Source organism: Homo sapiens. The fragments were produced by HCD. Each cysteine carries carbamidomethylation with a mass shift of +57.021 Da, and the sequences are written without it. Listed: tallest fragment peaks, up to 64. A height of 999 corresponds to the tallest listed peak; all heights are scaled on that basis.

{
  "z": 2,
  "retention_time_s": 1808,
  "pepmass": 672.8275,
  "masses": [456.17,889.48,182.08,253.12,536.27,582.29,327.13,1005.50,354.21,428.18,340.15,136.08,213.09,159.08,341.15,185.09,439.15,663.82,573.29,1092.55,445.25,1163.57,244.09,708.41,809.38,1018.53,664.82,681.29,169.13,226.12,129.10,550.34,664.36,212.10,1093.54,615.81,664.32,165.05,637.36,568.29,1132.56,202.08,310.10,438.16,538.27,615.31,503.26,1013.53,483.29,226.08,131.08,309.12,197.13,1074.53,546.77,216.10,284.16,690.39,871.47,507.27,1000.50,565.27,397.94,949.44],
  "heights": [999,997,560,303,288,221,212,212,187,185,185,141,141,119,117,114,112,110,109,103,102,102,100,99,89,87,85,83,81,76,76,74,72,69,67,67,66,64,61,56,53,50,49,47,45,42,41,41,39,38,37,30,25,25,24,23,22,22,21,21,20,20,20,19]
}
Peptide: DPNEPQKPVSAY
Posterior probability: 0.99
Not ruled out: none found
Formula: C59H89N15O21; Monoisotopic mass: 1343.6357 Da; Bonds covered: 9 of 11; Observed mass: 1343.640 Da; Residues the ladder does not order: P5-Q6, P8-V9
Fragment assignments: {"y1": 182.08, "y2": 253.12, "y3": 340.15, "y5": 536.27, "y8": 889.48, "y8²⁺": 445.25, "y9": 1018.53, "y10": 1132.56, "y11²⁺": 615.31, "b2": 213.09, "b3": 327.13, "b4": 456.17, "b6": 681.29, "b7": 809.38, "b9": 1005.50, "b9²⁺": 503.26, "b10": 1092.55, "b10²⁺": 546.77, "b11": 1163.57, "b11²⁺": 582.29, "y8-H2O": 871.47, "b3-H2O": 309.12, "b3-NH3": 310.10, "b4-H2O": 438.16, "b4-NH3": 439.15, "b10-H2O": 1074.53, "b11-H2O²⁺": 573.29, "a2": 185.09, "a4": 428.18, "parent-H2O²⁺": 663.82, "parent-NH3²⁺": 664.32, "int. SA-CO": 131.08, "int. SA": 159.08, "int. PV-CO": 169.13, "int. PV": 197.13, "int. PN": 212.10, "int. NE-CO": 216.10, "int. NE-H2O": 226.08, "int. PQ": 226.12, "int. NE": 244.09, "int. PVS": 284.16, "int. PNE": 341.15, "int. PQK": 354.21, "Y immonium": 136.08, "parent-NH3²⁺ isotope": 664.82}